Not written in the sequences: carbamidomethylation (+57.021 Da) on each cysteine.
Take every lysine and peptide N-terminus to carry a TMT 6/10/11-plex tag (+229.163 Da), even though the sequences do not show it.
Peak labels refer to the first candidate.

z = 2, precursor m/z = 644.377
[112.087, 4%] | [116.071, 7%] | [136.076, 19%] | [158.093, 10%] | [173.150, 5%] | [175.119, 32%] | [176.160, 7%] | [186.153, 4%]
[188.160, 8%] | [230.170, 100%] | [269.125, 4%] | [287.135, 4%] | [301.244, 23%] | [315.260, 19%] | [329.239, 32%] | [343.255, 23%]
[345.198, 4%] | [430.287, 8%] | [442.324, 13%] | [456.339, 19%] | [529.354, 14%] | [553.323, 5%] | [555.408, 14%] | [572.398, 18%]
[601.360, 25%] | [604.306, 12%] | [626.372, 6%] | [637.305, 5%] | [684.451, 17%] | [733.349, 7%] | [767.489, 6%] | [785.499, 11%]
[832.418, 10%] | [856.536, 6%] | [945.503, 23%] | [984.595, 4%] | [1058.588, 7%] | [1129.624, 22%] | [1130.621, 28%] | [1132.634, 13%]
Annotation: y1 +R at 175.119, y5 at 604.306, y6 +E at 733.349, y7 +V at 832.418, y8 +L at 945.503, b1 +I at 343.255, b2 +L at 456.339, b3 +V at 555.408, b4 +E at 684.451, b5 +T at 785.499, b6 +A at 856.536, b7 +Q at 984.595, y1-17 at 158.093, y2-17 at 287.135, b5-18 at 767.489, a1 at 315.260, immonium R-17 at 112.087, cleaved tag at 230.170
Proposed peptide: ILVETAQER - 99%
PTMs: only the fixed ones
Share of listed intensity explained: 54%
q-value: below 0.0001
Taxon: Drosophila melanogaster
Observed mass: 1286.739 Da

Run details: Species sampled: Drosophila melanogaster. Sample details: extract: iPOND streptavidin pull-down of EdU-labelled nascent chromatin; multiplexed conditions: EdU pulse and thymidine chase replicates. Digest: trypsin. Note that fragmentation was by HCD.